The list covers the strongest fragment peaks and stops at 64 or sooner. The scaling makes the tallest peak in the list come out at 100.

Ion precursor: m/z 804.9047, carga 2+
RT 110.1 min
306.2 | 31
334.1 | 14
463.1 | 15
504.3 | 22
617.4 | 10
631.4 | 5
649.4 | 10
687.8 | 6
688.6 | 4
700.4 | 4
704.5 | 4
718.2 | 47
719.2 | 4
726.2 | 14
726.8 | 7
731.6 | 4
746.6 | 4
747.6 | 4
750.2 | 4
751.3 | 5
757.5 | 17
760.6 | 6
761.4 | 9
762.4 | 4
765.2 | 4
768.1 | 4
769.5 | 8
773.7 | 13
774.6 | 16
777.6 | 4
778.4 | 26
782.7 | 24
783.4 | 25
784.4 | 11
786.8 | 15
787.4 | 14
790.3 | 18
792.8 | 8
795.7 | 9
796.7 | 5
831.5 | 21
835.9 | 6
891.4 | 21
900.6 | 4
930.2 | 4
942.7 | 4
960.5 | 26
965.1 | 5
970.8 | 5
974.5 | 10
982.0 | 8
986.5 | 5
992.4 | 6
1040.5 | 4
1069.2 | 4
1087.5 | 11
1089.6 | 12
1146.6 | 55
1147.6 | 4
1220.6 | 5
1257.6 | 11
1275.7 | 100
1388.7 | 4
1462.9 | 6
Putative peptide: (cam)-YLEGEEITIDELK
Assignment confidence: likely
Measured neutral mass: 1607.795 Da
Matched peaks:
a(2) 306.2
b(2) 334.1
b(3) 463.1
y(4) 504.3
y(5) 617.4
b(5)-H2O 631.4
b(5) 649.4
y(6)-H2O 700.4
y(6) 718.2
y(6) M+1 719.2
b(6) 778.4
precursor-H2O 2+ 795.7
y(7) 831.5
b(7) 891.4
y(8) 960.5
b(8)-H2O 974.5
b(8) 992.4
b(9)-H2O 1087.5
y(9) 1089.6
y(10) 1146.6
y(10) M+1 1147.6
b(10) 1220.6
y(11)-H2O 1257.6
y(11) 1275.7
y(12) 1388.7

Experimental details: Sample origin: Bacillus subtilis subsp. subtilis str. 168. Conditions of this sample: strain: 168 trp+; material: cells; extract: Lys-C digest; method: LTQ Orbitrap Elite, CID. Fragmentation used: CID. MS2 resolution: low (0.5 m/z tolerance).